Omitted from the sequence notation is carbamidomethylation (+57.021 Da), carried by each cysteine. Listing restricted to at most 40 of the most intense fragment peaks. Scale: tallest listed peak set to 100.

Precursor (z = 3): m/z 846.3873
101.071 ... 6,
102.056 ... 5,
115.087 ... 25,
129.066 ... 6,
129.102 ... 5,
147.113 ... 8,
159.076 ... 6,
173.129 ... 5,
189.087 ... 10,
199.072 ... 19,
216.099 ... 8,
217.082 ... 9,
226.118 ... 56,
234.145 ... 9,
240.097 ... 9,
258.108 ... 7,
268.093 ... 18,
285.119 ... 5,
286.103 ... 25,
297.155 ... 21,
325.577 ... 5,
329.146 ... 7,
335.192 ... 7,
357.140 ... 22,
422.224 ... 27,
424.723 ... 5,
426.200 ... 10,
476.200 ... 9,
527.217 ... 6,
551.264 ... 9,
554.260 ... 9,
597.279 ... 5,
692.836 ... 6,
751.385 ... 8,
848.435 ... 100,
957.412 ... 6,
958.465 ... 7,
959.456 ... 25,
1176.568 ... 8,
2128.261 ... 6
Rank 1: DTSATSQSVN(deam)GSPQAEQPSLESTSK
Confidence: leaning
Other candidates: DTSATSQSVNGSPQ(deam)AEQPSLESTSK - doubtful; DTSATSQ(deam)SVNGSPQAEQPSLESTSK - doubtful
The doubt is over which residue is modified.
Taxon: Homo sapiens; Measured neutral mass: 2536.140 Da
Annotation (best match): 101.07 [Q immonium], 102.06 [E immonium], 129.10 [y1-H2O], 147.11 [y1], 159.08 [internal SA], 189.09 [a2], 199.07 [b2-H2O], 216.10 [internal SQ], 217.08 [b2], 226.12 [internal PQ], 234.15 [y2], 240.10 [internal EQ-H2O], 258.11 [internal EQ], 286.10 [b3-H2O], 297.16 [internal PQA], 329.15 [internal QAE], 335.19 [y3], 357.14 [b4-H2O], 422.22 [y4], 424.72 [y8^2], 426.20 [internal PQAE], 476.20 [b5], 551.26 [y5], 554.26 [internal PQAEQ], 692.84 [y13-NH3^2], 751.39 [y7], 848.44 [y8], 959.46 [y9-NH3], 1176.57 [y11]

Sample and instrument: Sample organism: Homo sapiens. Sample details: strain: primary human umbilical vein endothelial cells (HUVEC); material: cells; extract: nuclear protein fraction; treatment: untreated control; method: Q Exactive, data-dependent label-free. Proteins were proteolysed with trypsin. Fragmentation = HCD.